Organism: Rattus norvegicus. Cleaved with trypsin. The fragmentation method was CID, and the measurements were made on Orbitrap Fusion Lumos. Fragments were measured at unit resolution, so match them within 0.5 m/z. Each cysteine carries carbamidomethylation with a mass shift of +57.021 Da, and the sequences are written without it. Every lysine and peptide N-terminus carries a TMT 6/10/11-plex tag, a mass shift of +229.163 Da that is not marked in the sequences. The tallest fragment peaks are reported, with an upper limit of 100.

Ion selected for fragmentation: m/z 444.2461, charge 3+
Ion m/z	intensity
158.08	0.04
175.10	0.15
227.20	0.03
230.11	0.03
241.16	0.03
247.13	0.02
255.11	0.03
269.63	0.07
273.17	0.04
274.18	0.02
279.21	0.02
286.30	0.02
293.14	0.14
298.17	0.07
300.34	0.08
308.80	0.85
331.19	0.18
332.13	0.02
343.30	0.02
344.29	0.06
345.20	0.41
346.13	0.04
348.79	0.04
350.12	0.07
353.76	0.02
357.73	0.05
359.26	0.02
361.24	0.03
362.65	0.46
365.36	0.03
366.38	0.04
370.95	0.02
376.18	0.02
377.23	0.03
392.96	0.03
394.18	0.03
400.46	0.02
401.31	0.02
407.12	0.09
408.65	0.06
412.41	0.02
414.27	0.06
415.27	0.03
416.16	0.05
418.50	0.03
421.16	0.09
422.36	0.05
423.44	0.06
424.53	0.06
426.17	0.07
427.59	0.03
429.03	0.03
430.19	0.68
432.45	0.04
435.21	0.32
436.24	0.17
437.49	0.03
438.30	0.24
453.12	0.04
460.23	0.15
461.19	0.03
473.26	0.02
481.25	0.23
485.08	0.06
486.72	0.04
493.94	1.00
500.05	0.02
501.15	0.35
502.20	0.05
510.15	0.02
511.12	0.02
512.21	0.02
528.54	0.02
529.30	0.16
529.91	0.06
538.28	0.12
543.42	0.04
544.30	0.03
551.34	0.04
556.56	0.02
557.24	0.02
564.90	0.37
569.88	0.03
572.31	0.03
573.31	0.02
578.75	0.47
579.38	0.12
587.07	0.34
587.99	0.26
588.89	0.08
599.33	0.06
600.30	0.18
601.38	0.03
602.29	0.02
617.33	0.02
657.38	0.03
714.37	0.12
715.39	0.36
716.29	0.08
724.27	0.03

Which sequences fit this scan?
  DVGVDREGVR [very high]

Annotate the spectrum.
175.10 (y1) | 308.80 (y5²⁺) | 331.19 (y3) | 345.20 (b1) | 438.30 (p-H2O³⁺) | 460.23 (y4) | 461.19 (y4 13C) | 493.94 (y9²⁺) | 501.15 (b7²⁺ or b3) | 529.30 (b8²⁺) | 578.75 (b9²⁺) | 600.30 (b4) | 601.38 (b4 13C) | 714.37 (y6-NH3) | 715.39 (b5) | 716.29 (b5 13C)

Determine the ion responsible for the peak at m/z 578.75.
The m/z 578.75 peak is b9²⁺, meaning the first 9 residues (DVGVDREGV), charge 2+.

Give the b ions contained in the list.
b1, b4, b5, b8 and b9.

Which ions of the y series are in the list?
y1, y3, y4, y5 and y9.

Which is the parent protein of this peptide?
Queuosine 5'-phosphate N-glycosylase/hydrolase (Qng1, A6KAK3), residues 22 to 31.